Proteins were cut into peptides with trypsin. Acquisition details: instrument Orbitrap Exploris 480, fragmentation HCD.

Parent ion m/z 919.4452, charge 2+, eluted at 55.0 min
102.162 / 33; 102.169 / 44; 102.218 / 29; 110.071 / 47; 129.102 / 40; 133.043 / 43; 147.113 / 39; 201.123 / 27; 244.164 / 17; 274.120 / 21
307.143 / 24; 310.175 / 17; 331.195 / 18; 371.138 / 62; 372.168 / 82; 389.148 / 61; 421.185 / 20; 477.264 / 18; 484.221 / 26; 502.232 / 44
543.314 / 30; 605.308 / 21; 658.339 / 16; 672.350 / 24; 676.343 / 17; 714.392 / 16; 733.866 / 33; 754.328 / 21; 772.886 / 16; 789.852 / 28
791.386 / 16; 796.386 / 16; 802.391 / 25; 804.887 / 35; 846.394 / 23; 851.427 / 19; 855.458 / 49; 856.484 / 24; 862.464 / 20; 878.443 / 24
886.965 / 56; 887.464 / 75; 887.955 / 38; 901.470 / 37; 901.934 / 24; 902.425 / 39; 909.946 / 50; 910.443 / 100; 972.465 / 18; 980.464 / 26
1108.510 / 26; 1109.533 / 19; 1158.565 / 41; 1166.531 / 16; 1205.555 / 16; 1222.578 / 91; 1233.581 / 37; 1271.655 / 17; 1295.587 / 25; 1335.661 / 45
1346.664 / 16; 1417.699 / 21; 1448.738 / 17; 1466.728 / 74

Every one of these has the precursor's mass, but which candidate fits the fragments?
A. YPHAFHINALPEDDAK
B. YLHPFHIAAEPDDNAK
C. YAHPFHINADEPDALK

Answer C: YAHPFHINADEPDALK. How many b and y ions does each candidate match? 4 for A, 3 for B and 14 for C.

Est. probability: 95%
Assignments:
mz,ion
910.443,parent-H2O^2+
372.168,b3
1466.728,y13
110.071,imm(H)
129.102,y1-H2O
147.113,y1
733.866,y13^2+
543.314,y5
789.852,b14^2+
980.464,b8
802.391,y14^2+
1295.587,b11
672.350,y6
846.394,b15^2+
754.328,b13^2+
972.465,y9
676.343,y12-H2O^2+
1448.738,y13-H2O
1166.531,b10
Another precursor seems to contribute: EVC(+57.02)LLNQENIM(+15.99)DSKK (2+, m/z 918.94): b3 389.148, y4 477.264, b4 502.232, y7 851.427, y10 1222.578, y11 1335.661